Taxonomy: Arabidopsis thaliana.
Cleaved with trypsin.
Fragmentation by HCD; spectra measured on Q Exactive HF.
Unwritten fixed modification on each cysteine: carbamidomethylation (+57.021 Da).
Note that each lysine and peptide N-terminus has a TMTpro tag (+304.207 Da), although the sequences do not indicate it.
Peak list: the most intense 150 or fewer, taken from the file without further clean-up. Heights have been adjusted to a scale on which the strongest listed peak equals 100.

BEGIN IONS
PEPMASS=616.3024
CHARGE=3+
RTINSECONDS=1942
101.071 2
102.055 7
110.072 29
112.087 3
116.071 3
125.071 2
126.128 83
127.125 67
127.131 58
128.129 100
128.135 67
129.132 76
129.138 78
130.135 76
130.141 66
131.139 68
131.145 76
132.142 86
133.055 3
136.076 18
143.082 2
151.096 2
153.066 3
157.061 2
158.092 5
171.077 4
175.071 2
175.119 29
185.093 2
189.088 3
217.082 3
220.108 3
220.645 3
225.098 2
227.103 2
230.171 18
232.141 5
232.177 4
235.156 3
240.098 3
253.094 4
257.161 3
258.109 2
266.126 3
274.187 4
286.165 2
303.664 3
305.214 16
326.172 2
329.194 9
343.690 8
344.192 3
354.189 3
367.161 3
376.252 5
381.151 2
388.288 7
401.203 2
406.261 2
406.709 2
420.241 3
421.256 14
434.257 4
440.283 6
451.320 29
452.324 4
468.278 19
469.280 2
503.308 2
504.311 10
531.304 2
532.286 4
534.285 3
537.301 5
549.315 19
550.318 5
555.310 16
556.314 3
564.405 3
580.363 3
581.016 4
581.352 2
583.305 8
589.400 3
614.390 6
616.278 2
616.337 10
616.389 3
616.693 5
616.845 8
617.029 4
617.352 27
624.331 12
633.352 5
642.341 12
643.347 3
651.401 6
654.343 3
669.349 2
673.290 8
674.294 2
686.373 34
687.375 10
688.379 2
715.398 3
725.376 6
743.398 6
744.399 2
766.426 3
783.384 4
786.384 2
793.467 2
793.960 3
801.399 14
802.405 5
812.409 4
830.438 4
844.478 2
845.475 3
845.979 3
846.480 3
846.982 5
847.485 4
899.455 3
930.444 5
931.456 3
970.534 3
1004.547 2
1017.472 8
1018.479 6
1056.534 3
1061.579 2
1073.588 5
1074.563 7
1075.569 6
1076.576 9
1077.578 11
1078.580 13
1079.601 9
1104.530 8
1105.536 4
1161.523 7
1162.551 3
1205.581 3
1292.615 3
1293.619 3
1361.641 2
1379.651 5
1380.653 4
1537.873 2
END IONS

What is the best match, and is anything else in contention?
YSSTSSEDHQFVR (very high)

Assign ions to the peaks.
* 101.07 = imm. Q
* 102.06 = imm. E
* 110.07 = imm. H
* 112.09 = imm. R-NH3
* 126.13 = reporter ion
* 127.13 = reporter ion
* 127.13 = reporter ion
* 128.13 = reporter ion
* 128.14 = reporter ion
* 129.13 = reporter ion
* 129.14 = reporter ion
* 130.14 = reporter ion
* 130.14 = reporter ion
* 131.14 = reporter ion
* 131.15 = reporter ion
* 132.14 = reporter ion
* 136.08 = imm. Y
* 157.06 = internal SS-H2O
* 158.09 = y1-NH3
* 171.08 = internal ST-H2O
* 175.07 = internal SS
* 175.12 = y1
* 189.09 = internal ST
* 217.08 = internal SE
* 225.10 = internal DH-CO
* 253.09 = internal DH
* 257.16 = y2-NH3
* 266.13 = internal HQ
* 274.19 = y2
* 305.21 = cleaved tag
* 343.69 = y5²⁺
* 344.19 = y5²⁺ iso1
* 381.15 = internal DHQ
* 401.20 = y6²⁺
* 421.26 = y3
* 440.28 = a1
* 468.28 = b1
* 469.28 = b1 iso1
* 531.30 = y4-H2O
* 532.29 = y4-NH3
* 537.30 = b2-H2O
* 549.32 = y4
* 550.32 = y4 iso1
* 555.31 = b2
* 556.31 = b2 iso1
* 624.33 = b3-H2O
* 642.34 = b3
* 643.35 = b3 iso1
* 669.35 = y5-NH3
* 686.37 = y5
* 687.38 = y5 iso1
* 688.38 = y5 iso2
* 725.38 = b4-H2O
* 783.38 = y6-H2O
* 801.40 = y6
* 802.41 = y6 iso1
* 812.41 = b5-H2O
* 930.44 = y7
* 1017.47 = y8
* 1018.48 = y8 iso1
* 1161.52 = b8

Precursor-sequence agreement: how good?
The theoretical value, m/z 616.3012, yields a relative error of +1.9 ppm.

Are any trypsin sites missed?
None.

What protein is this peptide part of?
Protease Do-like 7 (DEGP7, Q8RY22), residues 808 to 820 (other genes whose proteins hold it: 4).